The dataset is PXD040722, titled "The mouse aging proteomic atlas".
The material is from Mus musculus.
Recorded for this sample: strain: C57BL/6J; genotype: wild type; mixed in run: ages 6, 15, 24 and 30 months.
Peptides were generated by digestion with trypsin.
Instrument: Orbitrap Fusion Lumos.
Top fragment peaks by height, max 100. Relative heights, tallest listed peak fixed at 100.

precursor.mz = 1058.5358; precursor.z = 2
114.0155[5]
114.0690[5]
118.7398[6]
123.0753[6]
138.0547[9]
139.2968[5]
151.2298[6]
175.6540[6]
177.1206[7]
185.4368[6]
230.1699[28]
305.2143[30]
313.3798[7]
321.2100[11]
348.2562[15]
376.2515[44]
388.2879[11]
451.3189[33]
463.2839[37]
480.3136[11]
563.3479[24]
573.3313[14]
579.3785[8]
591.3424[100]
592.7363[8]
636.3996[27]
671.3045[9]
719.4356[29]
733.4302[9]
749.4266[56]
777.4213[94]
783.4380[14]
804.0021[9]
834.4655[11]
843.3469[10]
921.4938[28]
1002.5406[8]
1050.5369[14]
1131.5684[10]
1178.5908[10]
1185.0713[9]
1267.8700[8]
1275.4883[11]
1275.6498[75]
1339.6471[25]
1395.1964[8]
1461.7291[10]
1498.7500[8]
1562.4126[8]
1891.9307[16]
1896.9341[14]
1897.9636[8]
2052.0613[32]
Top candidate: (+304.21)-ASQWPQESDM(+15.99)GQK(+304.21)
Match probability: 0.99
Modified residues: a TMTpro tag on the N-terminus, oxidation on M10 and a TMTpro tag on K13; Calculated mass: 2115.0552 Da; Precursor mass error: +0.9 ppm; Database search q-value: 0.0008
Ions assigned: 305.2143 cleaved tag, 348.2562 a1, 376.2515 b1, 451.3189 y1, 463.2839 b2, 563.3479 a3, 573.3313 b3-H2O, 579.3785 y2, 591.3424 b3, 636.3996 y3, 719.4356 y4-CH4SO, 749.4266 a4, 777.4213 b4, 783.4380 y4, 834.4655 y5-CH4SO, 921.4938 y6-CH4SO, 1002.5406 b6, 1050.5369 y7-CH4SO, 1131.5684 b7, 1178.5908 y8-CH4SO, 1275.6498 y9-CH4SO, 1339.6471 y9, 1461.7291 y10-CH4SO